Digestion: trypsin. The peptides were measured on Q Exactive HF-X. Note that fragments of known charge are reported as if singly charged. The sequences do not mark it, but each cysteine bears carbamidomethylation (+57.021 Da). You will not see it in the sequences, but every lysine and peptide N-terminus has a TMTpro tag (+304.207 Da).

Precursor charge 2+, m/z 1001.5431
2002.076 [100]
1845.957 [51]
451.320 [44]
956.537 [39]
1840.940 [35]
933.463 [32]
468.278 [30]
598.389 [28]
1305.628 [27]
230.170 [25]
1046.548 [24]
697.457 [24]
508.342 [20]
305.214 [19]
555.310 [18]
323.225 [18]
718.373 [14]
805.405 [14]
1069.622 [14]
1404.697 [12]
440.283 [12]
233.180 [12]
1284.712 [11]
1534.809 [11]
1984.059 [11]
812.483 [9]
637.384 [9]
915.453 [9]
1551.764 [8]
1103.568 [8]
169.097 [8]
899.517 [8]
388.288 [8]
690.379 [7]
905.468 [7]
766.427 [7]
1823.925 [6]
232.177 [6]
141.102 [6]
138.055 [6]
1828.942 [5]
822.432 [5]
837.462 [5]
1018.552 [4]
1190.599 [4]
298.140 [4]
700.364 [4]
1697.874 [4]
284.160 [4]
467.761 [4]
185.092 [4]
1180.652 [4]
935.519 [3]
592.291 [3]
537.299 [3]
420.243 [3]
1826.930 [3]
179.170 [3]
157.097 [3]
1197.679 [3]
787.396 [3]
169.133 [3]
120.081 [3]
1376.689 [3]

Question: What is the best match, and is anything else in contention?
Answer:
1) YSYSQIGSDVFK, probability 99%

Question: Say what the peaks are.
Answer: immonium F 120.08, intact tag 305.21, a1+ 440.28, y1+ 451.32, b1+ 468.28, b2-H2O+ 537.30, b2+ 555.31, y2+ 598.39, a3+ 690.38, y3+ 697.46, b3-H2O+ 700.36, b3+ 718.37, b4-H2O+ 787.40, b4+ 805.41, y4+ 812.48, y5+ 899.52, a5+ 905.47, b5-H2O+ 915.45, b5+ 933.46, y6+ 956.54, a6+ 1018.55, b6+ 1046.55, y7+ 1069.62, b7+ 1103.57, y8-NH3+ 1180.65, b8+ 1190.60, y8+ 1197.68, y9+ 1284.71, b9+ 1305.63, b10+ 1404.70, y11+ 1534.81, b11+ 1551.76, p+ 2002.08

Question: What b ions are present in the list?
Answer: b1, b2, b3, b4, b5, b6, b7, b8, b9, b10 and b11.

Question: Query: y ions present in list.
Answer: y1, y2, y3, y4, y5, y6, y7, y8, y9 and y11.

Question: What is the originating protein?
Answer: Reticulon (RTN4, A0A9F3VZH3), residues 65 to 76.

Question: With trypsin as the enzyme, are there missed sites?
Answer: No, none.